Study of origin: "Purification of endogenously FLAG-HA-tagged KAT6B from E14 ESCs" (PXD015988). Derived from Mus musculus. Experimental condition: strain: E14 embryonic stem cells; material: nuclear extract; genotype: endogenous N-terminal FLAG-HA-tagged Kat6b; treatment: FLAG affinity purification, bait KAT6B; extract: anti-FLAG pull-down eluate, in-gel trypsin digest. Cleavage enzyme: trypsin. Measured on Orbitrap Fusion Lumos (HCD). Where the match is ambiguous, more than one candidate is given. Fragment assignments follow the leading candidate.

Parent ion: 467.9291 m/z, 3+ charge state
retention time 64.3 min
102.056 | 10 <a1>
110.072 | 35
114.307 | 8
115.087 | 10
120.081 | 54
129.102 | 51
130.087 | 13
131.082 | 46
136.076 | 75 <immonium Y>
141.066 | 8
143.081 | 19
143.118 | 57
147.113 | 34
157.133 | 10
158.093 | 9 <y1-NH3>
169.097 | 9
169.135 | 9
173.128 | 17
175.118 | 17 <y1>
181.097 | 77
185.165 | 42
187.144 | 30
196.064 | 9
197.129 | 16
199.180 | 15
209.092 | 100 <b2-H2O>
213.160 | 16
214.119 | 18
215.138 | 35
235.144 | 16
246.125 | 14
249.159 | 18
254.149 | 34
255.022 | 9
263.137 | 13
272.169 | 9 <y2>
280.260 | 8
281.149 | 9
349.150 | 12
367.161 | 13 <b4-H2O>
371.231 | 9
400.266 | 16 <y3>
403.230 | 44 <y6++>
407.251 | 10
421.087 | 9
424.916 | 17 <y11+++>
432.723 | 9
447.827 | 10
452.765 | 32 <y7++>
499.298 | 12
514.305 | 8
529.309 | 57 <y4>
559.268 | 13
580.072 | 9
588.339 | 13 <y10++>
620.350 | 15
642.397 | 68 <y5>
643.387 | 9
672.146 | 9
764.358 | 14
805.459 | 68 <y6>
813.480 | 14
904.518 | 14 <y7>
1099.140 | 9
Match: EPGTLVYIEKPR (prob. 99%)
Modifications: none; Precursor mass error: -0.6 ppm; Cleavages seen: 9 of 11; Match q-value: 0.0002; Measured neutral mass: 1400.765 Da